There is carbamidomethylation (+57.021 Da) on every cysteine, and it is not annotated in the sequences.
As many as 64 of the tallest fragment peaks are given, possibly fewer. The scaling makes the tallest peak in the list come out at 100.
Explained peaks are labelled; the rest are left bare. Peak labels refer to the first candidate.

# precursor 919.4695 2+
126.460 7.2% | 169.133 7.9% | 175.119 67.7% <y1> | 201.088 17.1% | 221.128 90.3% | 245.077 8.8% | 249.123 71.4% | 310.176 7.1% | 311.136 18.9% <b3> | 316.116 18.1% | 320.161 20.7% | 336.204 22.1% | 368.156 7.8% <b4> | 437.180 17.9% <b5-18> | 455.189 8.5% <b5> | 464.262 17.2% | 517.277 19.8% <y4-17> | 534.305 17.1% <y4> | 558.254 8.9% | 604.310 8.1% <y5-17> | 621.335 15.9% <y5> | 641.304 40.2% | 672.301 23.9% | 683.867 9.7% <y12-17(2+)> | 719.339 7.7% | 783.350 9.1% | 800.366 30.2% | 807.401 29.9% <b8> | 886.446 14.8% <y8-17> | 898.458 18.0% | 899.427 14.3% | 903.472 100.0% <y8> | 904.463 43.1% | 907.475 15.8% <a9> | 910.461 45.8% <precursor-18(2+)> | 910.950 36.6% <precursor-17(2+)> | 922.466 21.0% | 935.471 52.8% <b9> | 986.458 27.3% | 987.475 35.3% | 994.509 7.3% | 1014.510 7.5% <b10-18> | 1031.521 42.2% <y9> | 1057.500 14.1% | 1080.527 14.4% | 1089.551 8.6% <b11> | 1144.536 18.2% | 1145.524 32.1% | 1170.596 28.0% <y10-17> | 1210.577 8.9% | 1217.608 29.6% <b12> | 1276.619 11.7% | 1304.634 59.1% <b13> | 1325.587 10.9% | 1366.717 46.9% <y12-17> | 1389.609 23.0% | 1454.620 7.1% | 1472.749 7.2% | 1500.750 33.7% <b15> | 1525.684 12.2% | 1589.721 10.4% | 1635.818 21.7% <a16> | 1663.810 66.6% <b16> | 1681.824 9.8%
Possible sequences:
  [-17.0265]-QAQGSPVRQPGQSPVYR: 0.99
Modified residues: cyclisation to pyroglutamate on the N-terminus | Precursor mass error: +0.7 ppm | Cleavages seen: 10 of 16 | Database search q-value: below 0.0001 | Protein's organism: Sordaria macrospora | Stretches of unproven order: Q1-Q3, P6-R8, P10-G11, P14-V15
Likely also present: TFAEDESASVQNTM[+15.9949]YK (2+, m/z 918.90): 249.123 = b2, 310.176 = y2, 320.161 = b3, 672.301 = y5, 800.366 = y6, 899.427 = y7, 986.458 = y8, 1057.500 = y9, 1144.536 = y10

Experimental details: Sample species: Sordaria macrospora. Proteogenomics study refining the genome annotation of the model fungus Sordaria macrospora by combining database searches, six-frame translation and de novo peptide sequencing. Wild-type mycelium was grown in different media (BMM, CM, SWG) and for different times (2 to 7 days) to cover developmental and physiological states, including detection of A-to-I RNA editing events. Experimental condition: strain: R19027 (wild type); genotype: wild type; genome: PRJNA391581; material: mycelium; time: 7 days; medium: BMM liquid medium; method: trypsin digestion, pH 8. Enzyme: trypsin.